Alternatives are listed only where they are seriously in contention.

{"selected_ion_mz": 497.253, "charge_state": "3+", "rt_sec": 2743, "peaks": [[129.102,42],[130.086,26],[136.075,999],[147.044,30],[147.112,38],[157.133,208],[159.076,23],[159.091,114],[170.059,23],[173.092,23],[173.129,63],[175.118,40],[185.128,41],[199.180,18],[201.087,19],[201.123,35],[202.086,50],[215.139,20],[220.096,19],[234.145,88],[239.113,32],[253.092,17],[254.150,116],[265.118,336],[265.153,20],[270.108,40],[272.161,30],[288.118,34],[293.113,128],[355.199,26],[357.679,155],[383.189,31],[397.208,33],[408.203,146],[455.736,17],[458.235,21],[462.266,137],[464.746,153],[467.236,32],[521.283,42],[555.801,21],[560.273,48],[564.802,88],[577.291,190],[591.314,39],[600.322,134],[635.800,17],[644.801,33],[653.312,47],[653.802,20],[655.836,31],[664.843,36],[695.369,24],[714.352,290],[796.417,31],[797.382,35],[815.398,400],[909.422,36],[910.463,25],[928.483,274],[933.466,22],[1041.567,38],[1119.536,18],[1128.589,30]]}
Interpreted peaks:
147.112,y1 +K
234.145,y2 +S
397.208,y3 +Y
695.369,y6 +GQL
796.417,y7 +T
467.236,y8(2+) +H
1119.536,y10 +GE
560.273,y10(2+)
653.312,y11(2+) +W
185.128,b2 +AL
129.102,y1-H2O
130.086,y1-NH3
458.235,y8-H2O(2+)
644.801,y11-NH3(2+)
157.133,a2
136.075,Imm-Y
159.091,Imm-W
Peptide: ALWGEHTGQLYSK
Conf.: confident
Molecular formula: C68H100N18O20
Calculated monoisotopic mass: 1488.7361 Da
Share of listed intensity explained: 34%
Bond coverage: 8 of 12
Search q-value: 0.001
From protein: Apolipoprotein B-100 (APOB, P04114)
Location: 1918-1930
Protein's organism: Homo sapiens
Termini: one end was not made by the enzyme
Order not shown by the fragments: A1-L2, G4-E5, G8-L10

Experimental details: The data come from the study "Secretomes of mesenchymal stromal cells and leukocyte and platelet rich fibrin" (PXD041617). Sample origin: Homo sapiens. Recorded for this sample: material: L-PRF conditioned medium; extract: conditioned medium, 3 kDa ultrafiltration. The peptides come from proteins digested with trypsin. For these measurements the instrument was LTQ Orbitrap Elite and fragmentation was done by HCD.